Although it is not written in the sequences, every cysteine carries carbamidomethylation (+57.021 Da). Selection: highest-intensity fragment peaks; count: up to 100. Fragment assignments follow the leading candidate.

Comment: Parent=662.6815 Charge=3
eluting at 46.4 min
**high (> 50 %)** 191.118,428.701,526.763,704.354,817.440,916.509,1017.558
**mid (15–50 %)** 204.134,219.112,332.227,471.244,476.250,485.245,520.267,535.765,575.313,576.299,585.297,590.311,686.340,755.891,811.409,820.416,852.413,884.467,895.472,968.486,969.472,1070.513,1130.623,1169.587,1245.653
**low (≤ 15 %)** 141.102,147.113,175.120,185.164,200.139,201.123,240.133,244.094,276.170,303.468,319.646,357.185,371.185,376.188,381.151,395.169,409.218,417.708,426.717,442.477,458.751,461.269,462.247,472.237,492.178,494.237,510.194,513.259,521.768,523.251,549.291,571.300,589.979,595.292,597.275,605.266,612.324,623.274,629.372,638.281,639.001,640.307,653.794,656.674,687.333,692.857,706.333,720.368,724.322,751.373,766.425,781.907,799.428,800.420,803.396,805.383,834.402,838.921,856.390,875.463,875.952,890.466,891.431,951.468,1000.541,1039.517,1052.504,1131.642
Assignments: 147.11 y1 | 191.12 a2 | 201.12 int(TV) | 204.13 y2 | 219.11 b2 | 244.09 int(EN) | 276.17 int(FK) | 332.23 y3 | 371.19 b7^2 | 381.15 int(AGHD) | 395.17 int(EAGH) | 409.22 y7^2 | 428.70 b8^2 | 458.75 y8^2 | 461.27 y4 | 476.25 b4 | 485.25 b9^2 | 526.76 b10-18^2 | 535.77 b10^2 | 575.31 y5 | 576.30 b11-18^2 | 585.30 b11^2 | 589.98 y16^3 | 590.31 y16^3+i | 639.00 y17^3 | 656.67 precursor-18^3 | 686.34 y6-18 | 687.33 y6-17 | 704.35 y6 | 720.37 y13^2 | 755.89 y14^2 | 799.43 y7-18 | 800.42 y7-17 | 811.41 y15-18^2 | 817.44 y7 | 820.42 y15^2 | 856.39 b8 | 875.46 y16-18^2 | 875.95 y16-17^2 | 884.47 y16^2 | 916.51 y8 | 951.47 b9-18 | 969.47 b9 | 1000.54 y9-17 | 1017.56 y9 | 1052.50 b10-18 | 1070.51 b10 | 1130.62 y10 | 1169.59 b11 | 1245.65 y11
Peptide call: AFKEAGHDLTVIENEKGK
Reliability: 0.99
Close rivals: none found
Mods: none
Theoretical neutral mass: 1985.0218 Da
Error: +0.4 ppm
Explained intensity: 72%
Bond coverage: 16 of 17
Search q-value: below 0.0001
Protein match: YfkM (BATR1942_01500, A0ABM5LTU7)
Protein positions: 24-41
Neutral mass: 1985.023 Da
Order not shown by the fragments: G6-H7

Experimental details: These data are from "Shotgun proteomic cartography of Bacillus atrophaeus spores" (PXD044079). The biological source of the sample is Bacillus atrophaeus ATCC 9372. Spore proteins briefly migrated on SDS-PAGE, excised as a single band, trypsin digested, and analysed by LC-MS/MS on a Q Exactive HF. Recorded for this sample: strain: ATCC 9372; material: spores; extract: SDS-PAGE single band, trypsin digest. Protease used: trypsin. Analysis was carried out on Q Exactive HF.